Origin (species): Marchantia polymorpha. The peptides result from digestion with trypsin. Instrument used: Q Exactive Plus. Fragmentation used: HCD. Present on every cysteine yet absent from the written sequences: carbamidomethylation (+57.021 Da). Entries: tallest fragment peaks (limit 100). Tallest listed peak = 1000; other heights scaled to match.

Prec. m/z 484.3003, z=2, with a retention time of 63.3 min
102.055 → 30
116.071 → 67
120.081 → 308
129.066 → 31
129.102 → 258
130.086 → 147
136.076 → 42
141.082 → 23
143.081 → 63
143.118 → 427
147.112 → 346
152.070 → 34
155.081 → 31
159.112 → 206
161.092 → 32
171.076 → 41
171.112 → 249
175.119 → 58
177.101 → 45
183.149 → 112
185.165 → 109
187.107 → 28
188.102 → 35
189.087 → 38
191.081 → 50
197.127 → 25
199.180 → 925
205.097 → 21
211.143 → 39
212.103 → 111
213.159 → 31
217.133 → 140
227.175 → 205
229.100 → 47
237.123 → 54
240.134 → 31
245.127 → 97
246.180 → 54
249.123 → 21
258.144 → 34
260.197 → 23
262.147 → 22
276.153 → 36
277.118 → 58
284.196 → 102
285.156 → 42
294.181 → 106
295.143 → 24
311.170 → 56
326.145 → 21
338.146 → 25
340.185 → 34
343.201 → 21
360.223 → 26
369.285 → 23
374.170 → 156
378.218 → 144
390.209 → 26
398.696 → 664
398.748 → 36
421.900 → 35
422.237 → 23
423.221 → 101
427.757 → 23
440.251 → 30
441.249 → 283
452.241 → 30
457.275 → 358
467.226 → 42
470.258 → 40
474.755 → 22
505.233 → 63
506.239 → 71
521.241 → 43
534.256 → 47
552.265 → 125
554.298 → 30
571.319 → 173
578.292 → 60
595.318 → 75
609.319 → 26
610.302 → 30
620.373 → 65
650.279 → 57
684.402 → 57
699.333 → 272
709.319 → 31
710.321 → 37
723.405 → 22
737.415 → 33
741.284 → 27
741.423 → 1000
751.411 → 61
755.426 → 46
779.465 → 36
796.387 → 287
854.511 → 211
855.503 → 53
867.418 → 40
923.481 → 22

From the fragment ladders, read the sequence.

Precursor m/z 484.3003 at 2+ works out to 966.586 Da neutral mass.

The y series goes from the C-terminus, and its starting value is water plus a proton (19.018):
y1 147.112: +128.094 = K
y2 246.180: +99.068 = V
y3 360.223: +114.043 = N
y4 457.275: +97.052 = P
y5 571.319: +114.044 = N
y6 684.402: +113.083 = L/I
y7 741.423: +57.021 = G
y8 854.511: +113.088 = L/I
End of the y ladder to MH+: 113.08 = L/I

b ladder (N-terminus first), start = proton (1.007):
b2 227.175: +226.168 = maybe L/I + L/I
b3 284.196: +57.021 = G

LLGLNPNVK is the matched peptide, and its calculated mass is 966.586 Da. The mass differences alone cannot distinguish L from I.

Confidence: 99%
Peak identities:
* 129.102 = y1-H2O
* 130.086 = y1-NH3
* 147.112 = y1
* 199.180 = a2
* 227.175 = b2
* 246.180 = y2
* 284.196 = b3
* 285.156 = internal GLN
* 311.170 = internal PNV
* 326.145 = internal NPN
* 343.201 = y3-NH3
* 360.223 = y3
* 427.757 = y8^2
* 440.251 = y4-NH3
* 457.275 = y4
* 571.319 = y5
* 684.402 = y6
* 741.423 = y7
* 854.511 = y8